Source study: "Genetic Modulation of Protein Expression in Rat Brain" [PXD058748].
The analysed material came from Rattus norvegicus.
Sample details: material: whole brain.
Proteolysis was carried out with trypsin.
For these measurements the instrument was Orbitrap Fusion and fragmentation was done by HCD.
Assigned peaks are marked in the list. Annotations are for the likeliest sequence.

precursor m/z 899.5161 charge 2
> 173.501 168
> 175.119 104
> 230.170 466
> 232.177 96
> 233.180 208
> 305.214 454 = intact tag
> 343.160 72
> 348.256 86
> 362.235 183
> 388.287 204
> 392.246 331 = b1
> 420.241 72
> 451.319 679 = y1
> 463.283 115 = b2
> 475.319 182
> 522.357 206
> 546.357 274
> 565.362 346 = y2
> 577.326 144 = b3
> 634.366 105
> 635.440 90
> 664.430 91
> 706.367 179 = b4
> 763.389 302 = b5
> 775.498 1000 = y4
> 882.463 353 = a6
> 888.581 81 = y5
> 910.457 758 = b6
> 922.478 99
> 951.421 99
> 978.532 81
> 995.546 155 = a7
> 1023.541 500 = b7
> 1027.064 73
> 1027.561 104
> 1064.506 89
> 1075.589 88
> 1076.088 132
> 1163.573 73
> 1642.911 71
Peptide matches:
  [TMTpro]-SANEGFIPINK[TMTpro], 99%
Modifications: a TMTpro tag on the N-terminus and a TMTpro tag on K11
Molecular formula: C69[13C]14H134N16[15N]4O23
Error: -5.9 ppm
Bonds covered: 9 of 10
Neutral mass: 1797.018 Da
Further peaks fit a co-eluting peptide: [TMTpro]-DTDEADLVLAK[TMTpro], 2+, precursor 899.51. Ions: 522.357 (y2) | 635.440 (y3) | 951.421 (b6) | 1064.506 (b7) | 1163.573 (b8)